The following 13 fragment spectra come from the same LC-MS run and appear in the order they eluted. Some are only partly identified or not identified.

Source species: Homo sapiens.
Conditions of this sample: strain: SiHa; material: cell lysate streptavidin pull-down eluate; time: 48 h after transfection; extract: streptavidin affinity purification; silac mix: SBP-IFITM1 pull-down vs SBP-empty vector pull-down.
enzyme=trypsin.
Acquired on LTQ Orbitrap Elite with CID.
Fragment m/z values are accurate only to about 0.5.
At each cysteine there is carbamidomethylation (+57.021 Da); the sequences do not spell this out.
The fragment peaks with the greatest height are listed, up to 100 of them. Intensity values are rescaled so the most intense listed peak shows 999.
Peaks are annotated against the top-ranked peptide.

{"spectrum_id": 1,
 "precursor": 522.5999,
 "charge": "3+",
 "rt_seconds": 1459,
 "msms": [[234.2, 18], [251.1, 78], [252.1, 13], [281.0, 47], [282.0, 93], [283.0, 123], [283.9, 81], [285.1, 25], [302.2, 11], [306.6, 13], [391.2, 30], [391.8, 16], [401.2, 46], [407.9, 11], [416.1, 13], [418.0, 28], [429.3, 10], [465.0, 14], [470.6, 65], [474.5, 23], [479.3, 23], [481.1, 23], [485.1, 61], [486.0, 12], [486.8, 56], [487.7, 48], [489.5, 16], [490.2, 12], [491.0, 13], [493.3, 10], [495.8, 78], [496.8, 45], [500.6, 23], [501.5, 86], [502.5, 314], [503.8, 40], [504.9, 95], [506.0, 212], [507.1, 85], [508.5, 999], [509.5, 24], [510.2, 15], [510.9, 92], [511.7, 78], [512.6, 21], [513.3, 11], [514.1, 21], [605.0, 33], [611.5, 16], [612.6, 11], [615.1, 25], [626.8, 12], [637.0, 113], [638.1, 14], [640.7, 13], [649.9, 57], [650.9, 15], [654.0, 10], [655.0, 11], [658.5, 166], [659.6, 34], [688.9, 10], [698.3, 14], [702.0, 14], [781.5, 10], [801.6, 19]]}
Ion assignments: 391.2 [y7++], 615.1 [y10++], 658.5 [y11++], 251.1 [b2]
Sequences that fit:
  LHSM(+15.99)K(+43.01)EGIHAQQK (confidence 30%)
  another sequence or form (confidence 70%)

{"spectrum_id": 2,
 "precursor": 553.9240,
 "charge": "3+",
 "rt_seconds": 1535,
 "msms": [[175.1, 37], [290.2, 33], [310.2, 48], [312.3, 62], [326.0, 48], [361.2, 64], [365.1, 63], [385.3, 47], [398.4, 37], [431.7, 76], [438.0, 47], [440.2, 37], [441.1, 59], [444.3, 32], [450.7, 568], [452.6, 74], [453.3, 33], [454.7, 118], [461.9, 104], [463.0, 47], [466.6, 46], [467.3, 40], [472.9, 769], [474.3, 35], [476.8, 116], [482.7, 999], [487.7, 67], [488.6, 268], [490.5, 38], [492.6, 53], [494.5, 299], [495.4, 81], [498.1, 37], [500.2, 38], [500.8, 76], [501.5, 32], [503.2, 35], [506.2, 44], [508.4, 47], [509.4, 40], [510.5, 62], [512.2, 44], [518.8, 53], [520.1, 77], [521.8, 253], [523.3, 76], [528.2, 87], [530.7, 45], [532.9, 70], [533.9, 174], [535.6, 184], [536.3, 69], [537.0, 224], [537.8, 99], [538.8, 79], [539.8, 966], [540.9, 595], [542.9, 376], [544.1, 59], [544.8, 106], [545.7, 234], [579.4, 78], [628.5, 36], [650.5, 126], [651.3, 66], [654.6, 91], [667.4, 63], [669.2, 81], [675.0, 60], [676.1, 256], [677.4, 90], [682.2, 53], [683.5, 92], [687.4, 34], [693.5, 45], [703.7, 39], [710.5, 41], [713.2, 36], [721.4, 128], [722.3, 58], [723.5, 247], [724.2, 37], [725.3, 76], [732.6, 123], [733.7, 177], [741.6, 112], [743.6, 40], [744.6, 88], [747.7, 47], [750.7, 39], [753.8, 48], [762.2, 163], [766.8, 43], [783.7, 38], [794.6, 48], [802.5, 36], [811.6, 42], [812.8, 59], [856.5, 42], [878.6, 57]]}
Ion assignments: 175.1 [y1], 683.5 [y5], 676.1 [y12++], 733.7 [y13++], 762.2 [y14++], 310.2 [b3], 721.4 [b8], 544.8 [b11-H2O++], 722.3 [b8 iso1]
Sequences that fit:
  HGDPGDAAQQEAK(+43.01)HR (confidence 60%)
  another sequence or form (confidence 40%)

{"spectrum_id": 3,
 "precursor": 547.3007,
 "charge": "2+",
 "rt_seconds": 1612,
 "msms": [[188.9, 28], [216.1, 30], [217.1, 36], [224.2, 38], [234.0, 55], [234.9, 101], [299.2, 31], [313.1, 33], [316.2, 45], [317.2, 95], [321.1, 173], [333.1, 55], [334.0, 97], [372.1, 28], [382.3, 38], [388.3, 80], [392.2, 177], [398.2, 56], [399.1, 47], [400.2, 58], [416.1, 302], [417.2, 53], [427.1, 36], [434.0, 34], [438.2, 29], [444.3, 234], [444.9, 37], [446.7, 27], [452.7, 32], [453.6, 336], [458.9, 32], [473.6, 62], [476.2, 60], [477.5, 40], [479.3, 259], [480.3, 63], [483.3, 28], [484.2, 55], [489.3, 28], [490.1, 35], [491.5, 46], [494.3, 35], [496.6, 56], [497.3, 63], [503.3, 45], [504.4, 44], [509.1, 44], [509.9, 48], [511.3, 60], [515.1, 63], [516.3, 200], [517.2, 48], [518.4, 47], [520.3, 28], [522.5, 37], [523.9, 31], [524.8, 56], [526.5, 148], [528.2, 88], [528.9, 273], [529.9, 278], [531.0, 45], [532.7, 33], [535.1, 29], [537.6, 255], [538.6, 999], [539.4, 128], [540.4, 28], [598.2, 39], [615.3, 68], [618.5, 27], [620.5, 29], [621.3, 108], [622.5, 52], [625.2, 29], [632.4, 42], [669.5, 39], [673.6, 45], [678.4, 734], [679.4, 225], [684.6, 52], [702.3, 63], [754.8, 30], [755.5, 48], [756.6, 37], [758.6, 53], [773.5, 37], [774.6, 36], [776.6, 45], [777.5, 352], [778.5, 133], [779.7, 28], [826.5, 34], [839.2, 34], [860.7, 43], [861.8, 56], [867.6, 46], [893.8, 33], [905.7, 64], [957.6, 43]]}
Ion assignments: 224.2 [y2], 321.1 [y3], 392.2 [y4], 479.3 [y5], 621.3 [y7], 678.4 [y8], 777.5 [y9], 453.6 [y10++], 317.2 [b3], 416.1 [b4], 615.3 [b7], 702.3 [b8], 444.3 [y10-H2O++], 299.2 [b3-H2O], 398.2 [b4-H2O], 538.6 [p-H2O++], 417.2 [b4 iso1], 480.3 [y5 iso1], 622.5 [y7 iso1], 679.4 [y8 iso1], 778.5 [y9 iso1]
Sequences that fit:
  TSQVGAASAPAK(+6.02) (confidence 99%)

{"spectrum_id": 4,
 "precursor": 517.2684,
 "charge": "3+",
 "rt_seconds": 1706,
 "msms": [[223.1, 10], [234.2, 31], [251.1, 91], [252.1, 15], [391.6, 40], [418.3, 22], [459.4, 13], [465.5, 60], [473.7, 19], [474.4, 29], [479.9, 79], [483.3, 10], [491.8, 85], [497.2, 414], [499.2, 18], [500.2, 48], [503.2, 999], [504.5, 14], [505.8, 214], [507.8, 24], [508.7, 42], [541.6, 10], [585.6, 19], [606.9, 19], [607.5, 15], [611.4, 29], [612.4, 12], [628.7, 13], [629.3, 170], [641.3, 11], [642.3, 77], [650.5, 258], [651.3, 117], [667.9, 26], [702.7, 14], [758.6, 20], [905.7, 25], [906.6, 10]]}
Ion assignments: 474.4 [y4], 611.4 [y5], 391.6 [y7++], 650.5 [y11++], 479.9 [y12+++], 251.1 [b2], 629.3 [b11-H2O++], 612.4 [y5 iso1]
Sequences that fit:
  LHSMK(+43.01)EGIHAQQK (confidence 85%)
  another sequence or form (confidence 15%)

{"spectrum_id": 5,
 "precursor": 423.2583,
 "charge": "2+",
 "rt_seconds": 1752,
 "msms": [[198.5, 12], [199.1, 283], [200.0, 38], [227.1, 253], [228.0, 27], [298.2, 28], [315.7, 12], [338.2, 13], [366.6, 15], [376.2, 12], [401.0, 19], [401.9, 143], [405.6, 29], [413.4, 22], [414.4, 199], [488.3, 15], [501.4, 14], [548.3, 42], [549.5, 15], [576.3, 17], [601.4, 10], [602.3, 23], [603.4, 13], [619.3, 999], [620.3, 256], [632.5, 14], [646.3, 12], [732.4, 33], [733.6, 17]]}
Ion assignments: 548.3 [y4], 619.3 [y5], 732.4 [y6], 227.1 [b2], 298.2 [b3], 602.3 [y5-NH3], 199.1 [a2], 414.4 [p-H2O++], 549.5 [y4 iso1], 620.3 [y5 iso1], 733.6 [y6 iso1]
Sequences that fit:
  IIAEK(+43.01)TK (confidence 75%)
  IIAEKTK(+43.01) (confidence 5%)
  another sequence or form (confidence 20%)
The site of the modification is ambiguous.

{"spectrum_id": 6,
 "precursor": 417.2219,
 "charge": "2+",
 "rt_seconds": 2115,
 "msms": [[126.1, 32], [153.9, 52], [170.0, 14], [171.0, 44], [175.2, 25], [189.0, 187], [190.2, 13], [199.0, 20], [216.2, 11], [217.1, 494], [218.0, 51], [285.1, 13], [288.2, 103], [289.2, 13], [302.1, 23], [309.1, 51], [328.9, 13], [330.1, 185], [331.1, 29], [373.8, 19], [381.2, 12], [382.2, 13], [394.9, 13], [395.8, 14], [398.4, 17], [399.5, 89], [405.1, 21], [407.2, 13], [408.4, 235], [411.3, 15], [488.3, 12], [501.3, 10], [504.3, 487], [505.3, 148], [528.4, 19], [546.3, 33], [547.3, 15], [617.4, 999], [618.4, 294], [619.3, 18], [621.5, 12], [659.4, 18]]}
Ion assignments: 617.4 [y5], 309.1 [y5++], 217.1 [b2], 189.0 [a2], 408.4 [p-H2O++], 618.4 [y5 iso1]
Sequences that fit:
  SEDK(+43.01)LAK (confidence 55%)
  SEISELR (confidence 15%)
  SEDKLAK(+43.01) (confidence 5%)
  another sequence or form (confidence 25%)

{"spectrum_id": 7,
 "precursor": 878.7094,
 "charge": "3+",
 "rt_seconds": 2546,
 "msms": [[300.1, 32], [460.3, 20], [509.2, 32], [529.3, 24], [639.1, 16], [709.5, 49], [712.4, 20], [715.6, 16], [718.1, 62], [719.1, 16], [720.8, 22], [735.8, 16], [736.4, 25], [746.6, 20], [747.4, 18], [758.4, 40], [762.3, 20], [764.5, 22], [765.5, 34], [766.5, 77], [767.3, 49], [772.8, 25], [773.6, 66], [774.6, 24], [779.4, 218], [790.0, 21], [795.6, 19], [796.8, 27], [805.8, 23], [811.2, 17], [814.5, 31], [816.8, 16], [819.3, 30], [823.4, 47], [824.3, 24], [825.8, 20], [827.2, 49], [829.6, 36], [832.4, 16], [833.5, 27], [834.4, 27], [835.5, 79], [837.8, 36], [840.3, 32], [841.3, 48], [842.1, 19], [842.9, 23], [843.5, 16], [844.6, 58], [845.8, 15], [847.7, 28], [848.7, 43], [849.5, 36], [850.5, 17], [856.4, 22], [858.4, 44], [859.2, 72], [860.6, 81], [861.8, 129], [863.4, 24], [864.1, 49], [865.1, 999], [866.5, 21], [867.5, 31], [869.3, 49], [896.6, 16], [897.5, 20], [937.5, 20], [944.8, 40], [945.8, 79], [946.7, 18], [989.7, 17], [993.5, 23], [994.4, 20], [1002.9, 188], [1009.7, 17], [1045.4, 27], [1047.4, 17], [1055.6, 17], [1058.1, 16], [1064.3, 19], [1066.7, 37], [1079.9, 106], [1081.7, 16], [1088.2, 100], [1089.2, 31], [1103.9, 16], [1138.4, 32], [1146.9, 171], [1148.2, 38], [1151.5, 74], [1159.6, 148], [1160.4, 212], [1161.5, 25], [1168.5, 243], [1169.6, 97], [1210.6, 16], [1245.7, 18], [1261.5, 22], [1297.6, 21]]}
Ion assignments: 509.2 [y4], 736.4 [y6], 1297.6 [y11], 766.5 [y13++], 823.4 [y14++], 1002.9 [y17++], 1088.2 [y18++], 779.4 [y19+++], 300.1 [b2]
Sequences that fit:
  IWCK(+43.01)DDQNPHSSNICNISCDK (confidence 85%)
  another sequence or form (confidence 15%)

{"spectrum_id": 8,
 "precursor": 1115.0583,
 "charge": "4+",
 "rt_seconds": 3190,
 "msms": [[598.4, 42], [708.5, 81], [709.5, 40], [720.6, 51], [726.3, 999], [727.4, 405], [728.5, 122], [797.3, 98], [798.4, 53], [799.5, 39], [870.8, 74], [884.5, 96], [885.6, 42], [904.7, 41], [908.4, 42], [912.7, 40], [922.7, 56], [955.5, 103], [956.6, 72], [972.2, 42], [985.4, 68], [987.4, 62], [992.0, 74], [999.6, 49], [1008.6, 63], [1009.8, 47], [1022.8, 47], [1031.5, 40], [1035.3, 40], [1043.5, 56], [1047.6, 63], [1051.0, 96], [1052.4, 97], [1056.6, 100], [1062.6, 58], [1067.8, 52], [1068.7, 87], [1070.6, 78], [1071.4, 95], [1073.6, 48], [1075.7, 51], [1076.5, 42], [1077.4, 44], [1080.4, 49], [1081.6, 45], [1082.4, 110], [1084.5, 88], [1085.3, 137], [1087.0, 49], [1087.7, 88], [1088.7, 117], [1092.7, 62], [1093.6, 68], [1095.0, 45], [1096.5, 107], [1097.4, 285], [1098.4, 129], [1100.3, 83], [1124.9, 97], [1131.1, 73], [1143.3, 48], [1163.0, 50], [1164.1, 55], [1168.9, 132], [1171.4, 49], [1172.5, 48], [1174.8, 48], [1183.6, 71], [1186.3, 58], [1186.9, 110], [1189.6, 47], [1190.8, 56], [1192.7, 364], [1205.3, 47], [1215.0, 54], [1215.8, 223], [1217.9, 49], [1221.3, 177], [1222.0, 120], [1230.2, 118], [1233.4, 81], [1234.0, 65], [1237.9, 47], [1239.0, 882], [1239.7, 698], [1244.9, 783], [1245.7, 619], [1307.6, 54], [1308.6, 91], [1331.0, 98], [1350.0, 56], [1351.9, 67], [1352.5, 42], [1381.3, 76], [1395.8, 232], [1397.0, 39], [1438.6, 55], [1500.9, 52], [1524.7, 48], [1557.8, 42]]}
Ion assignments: 726.3 [y6], 797.3 [y7], 884.5 [y8], 955.5 [y9], 1068.7 [y10], 1307.6 [y25++], 1031.5 [b9], 1221.3 [b34+++], 1244.9 [b35+++], 1096.5 [y21-H2O++], 1239.7 [b11-NH3], 1331.0 [b24++ or y37+++], 727.4 [y6 iso1], 798.4 [y7 iso1], 885.6 [y8 iso1], 956.6 [y9 iso1]
Sequences that fit:
  NPQQHLNAQPQVTMQQPAVHVQGQEPLTASMLASAPPQEQK (confidence 55%)
  another sequence or form (confidence 45%)

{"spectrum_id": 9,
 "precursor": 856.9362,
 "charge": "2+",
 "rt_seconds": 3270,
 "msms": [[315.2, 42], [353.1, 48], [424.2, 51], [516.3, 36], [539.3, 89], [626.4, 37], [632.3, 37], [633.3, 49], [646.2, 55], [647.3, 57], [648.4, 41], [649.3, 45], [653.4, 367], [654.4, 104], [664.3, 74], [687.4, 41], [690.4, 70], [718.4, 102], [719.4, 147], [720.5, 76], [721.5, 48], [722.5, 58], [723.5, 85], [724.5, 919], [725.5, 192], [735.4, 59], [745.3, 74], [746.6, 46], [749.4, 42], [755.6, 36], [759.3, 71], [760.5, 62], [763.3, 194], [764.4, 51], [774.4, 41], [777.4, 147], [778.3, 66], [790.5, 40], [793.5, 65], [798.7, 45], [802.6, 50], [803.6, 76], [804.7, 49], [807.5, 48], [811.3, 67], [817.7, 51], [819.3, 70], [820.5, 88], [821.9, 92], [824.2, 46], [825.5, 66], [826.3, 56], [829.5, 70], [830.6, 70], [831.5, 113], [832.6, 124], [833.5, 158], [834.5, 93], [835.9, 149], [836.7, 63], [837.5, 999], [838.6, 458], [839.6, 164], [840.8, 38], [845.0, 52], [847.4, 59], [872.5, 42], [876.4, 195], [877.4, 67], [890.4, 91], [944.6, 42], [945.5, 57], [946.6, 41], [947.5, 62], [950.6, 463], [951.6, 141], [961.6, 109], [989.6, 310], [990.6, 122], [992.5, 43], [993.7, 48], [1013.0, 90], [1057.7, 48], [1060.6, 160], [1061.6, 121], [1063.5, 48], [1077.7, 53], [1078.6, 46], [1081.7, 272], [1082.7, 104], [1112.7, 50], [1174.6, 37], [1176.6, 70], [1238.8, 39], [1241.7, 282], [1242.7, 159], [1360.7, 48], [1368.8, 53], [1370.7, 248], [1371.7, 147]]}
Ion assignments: 424.2 [y4], 539.3 [y5], 653.4 [y6], 724.5 [y7], 837.5 [y8], 950.6 [y9], 1081.7 [y10], 1241.7 [y11], 1370.7 [y12], 632.3 [b6], 763.3 [b7], 876.4 [b8], 989.6 [b9], 1060.6 [b10], 1174.6 [b11], 1360.7 [b13], 820.5 [y8-NH3], 745.3 [b7-H2O], 315.2 [a4], 654.4 [y6 iso1], 725.5 [y7 iso1], 764.4 [b7 iso1], 838.6 [y8 iso1], 877.4 [b8 iso1], 951.6 [y9 iso1], 990.6 [b9 iso1], 1061.6 [b10 iso1], 1082.7 [y10 iso1], 1242.7 [y11 iso1], 1371.7 [y12 iso1]
Sequences that fit:
  VSGVECMIIANDATVK(+6.02) (confidence 99%)

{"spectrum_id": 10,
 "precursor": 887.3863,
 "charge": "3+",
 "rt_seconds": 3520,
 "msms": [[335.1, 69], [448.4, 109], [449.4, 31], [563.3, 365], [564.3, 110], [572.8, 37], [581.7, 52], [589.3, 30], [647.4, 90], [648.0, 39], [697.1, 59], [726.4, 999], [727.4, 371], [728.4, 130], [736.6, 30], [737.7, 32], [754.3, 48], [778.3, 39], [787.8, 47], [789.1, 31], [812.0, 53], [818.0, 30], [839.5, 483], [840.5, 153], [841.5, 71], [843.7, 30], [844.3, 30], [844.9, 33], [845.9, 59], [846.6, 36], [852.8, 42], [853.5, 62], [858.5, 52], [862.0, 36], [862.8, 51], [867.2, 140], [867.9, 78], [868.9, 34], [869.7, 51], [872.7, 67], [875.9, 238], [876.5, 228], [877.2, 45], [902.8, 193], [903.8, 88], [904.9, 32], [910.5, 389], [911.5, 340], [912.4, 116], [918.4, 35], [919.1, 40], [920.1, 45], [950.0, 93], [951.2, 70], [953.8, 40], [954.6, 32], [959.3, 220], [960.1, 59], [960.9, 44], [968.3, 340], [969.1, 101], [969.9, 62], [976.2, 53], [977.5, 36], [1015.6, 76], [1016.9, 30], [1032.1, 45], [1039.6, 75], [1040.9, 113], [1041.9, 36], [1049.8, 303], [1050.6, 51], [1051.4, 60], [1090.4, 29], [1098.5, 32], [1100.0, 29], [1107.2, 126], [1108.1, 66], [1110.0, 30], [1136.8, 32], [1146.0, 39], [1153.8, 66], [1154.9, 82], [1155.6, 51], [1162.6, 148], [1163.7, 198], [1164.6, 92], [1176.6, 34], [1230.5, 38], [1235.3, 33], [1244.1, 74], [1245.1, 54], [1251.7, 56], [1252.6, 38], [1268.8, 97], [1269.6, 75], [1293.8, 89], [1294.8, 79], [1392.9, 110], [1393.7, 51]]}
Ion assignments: no ion series assigned
Sequences that fit: unknown

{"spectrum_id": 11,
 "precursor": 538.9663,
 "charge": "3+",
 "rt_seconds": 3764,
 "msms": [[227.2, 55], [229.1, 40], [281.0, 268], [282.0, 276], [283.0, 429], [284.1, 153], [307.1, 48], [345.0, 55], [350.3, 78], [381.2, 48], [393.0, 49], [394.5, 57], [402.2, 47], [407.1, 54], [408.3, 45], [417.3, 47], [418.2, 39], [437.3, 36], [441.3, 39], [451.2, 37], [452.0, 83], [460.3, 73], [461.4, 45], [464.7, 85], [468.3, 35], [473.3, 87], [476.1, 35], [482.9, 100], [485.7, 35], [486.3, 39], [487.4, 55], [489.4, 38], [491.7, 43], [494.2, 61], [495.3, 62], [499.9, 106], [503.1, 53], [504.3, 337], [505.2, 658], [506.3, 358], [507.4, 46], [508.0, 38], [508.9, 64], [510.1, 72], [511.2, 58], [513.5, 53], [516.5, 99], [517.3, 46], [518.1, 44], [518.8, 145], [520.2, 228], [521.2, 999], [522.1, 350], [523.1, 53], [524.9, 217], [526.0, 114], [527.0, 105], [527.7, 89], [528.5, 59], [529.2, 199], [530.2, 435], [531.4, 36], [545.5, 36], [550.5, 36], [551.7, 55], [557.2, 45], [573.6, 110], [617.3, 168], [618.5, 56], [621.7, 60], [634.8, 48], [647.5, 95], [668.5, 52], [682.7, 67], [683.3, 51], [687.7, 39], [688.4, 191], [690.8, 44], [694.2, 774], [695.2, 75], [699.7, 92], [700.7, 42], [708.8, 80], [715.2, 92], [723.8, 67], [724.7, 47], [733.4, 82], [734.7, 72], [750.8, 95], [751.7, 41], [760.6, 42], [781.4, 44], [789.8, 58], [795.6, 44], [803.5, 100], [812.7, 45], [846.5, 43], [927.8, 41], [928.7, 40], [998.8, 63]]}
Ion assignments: 504.3 [y4], 617.3 [y5], 688.4 [y6], 803.5 [y7], 282.0 [b3], 381.2 [b4], 464.7 [b8++], 499.9 [b9++], 618.5 [y5 iso1]
Sequences that fit:
  IPAVFK(+43.01)IDALNENK (confidence 90%)

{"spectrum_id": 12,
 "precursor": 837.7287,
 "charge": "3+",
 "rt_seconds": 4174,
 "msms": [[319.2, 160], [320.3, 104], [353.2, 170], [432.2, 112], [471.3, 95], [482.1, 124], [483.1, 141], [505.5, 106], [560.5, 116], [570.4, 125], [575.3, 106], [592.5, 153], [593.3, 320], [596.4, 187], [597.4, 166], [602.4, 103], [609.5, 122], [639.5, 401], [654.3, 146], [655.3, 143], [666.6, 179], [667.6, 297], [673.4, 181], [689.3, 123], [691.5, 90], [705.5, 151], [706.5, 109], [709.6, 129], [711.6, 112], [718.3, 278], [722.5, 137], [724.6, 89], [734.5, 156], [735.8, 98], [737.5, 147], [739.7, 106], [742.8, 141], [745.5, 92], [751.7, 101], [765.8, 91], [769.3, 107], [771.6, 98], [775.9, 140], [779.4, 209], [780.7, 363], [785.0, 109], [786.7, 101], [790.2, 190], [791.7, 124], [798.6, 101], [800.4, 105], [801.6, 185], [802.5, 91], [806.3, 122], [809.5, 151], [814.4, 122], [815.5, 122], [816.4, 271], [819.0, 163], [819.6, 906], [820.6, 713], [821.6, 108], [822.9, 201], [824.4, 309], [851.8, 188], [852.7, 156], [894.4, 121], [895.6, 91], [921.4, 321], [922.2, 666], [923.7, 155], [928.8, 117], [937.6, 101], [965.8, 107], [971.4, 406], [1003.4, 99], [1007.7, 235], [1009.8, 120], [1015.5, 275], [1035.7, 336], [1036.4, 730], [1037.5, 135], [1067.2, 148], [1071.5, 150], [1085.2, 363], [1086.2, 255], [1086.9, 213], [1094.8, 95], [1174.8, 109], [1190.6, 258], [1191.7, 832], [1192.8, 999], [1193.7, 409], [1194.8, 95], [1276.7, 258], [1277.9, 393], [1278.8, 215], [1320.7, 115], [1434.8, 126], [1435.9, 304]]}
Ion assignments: no ion series assigned
Sequences that fit: no reliable match

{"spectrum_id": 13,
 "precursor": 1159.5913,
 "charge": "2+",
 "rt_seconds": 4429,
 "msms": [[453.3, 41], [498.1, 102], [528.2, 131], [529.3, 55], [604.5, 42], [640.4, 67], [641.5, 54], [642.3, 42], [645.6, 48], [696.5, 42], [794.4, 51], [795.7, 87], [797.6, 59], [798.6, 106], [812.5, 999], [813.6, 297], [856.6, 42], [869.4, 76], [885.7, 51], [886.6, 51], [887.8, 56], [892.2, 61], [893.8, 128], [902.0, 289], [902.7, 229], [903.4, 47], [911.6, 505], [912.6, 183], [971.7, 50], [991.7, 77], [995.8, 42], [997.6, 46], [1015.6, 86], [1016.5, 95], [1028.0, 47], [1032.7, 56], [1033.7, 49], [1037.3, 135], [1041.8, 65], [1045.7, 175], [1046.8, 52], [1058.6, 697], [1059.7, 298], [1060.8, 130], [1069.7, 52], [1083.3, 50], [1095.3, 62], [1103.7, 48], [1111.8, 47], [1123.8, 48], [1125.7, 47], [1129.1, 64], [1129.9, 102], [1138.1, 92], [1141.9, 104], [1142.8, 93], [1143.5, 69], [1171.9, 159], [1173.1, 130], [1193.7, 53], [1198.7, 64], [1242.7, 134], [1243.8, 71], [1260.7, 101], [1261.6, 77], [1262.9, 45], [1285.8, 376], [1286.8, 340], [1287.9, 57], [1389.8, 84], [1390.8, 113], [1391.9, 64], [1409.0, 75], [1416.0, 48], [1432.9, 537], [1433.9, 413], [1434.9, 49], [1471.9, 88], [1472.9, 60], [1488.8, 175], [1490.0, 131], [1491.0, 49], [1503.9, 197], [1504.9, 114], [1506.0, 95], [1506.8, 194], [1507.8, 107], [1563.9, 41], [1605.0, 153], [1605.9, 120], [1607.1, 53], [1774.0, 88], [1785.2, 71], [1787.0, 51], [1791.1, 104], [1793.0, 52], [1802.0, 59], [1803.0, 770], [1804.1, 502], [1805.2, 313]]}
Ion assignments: 641.5 [y5], 812.5 [y7], 911.6 [y8], 1058.6 [y9], 1171.9 [y10], 1285.8 [y11], 1432.9 [y12], 1503.9 [y13], 1605.0 [y14], 1803.0 [y16], 902.0 [y16++], 1045.7 [y19++], 1260.7 [b12], 1506.8 [b14], 1563.9 [b15], 1791.1 [b17], 696.5 [b7-H2O], 797.6 [b8-H2O], 1015.6 [b10-H2O], 1242.7 [b12-H2O], 1389.8 [b13-H2O], 1390.8 [b13-NH3], 1488.8 [b14-H2O], 1774.0 [b17-NH3], 813.6 [y7 iso1], 912.6 [y8 iso1], 1059.7 [y9 iso1], 1173.1 [y10 iso1], 1261.6 [b12 iso1], 1286.8 [y11 iso1], 1391.9 [b13-NH3 iso1], 1433.9 [y12 iso1], 1490.0 [b14-H2O iso1], 1504.9 [y13 iso1], 1507.8 [b14 iso1], 1605.9 [y14 iso1], 1804.1 [y16 iso1]
Sequences that fit:
  VEGTEPTTAFNLFVGNLNFNK(+6.02) (confidence 99%)